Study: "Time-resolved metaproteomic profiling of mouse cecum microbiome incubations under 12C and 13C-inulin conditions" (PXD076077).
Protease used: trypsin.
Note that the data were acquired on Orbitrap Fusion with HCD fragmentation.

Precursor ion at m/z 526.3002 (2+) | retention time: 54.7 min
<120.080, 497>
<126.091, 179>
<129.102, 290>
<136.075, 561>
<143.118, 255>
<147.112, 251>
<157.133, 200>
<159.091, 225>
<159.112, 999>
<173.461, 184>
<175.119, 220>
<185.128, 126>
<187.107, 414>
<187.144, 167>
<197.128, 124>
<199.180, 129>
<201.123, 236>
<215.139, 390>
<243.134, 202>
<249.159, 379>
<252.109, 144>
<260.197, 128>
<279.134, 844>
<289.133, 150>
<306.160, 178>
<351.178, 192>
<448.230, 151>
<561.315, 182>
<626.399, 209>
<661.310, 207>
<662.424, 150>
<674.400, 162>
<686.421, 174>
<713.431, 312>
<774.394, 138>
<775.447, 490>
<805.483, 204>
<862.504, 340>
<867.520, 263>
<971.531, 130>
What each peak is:
* 175.119 = y1+
* 448.230 = y3+
* 561.315 = y4+
* 674.400 = y5+
* 775.447 = y6+
* 249.159 = a2+
* 136.075 = imm Y
* 159.091 = imm W
Putative IDs:
1) LYTLIWSR, probability 98%
Monoisotopic mass: 1050.5862 Da | Intensity explained: 22% | Cleavages seen: 5 of 7 | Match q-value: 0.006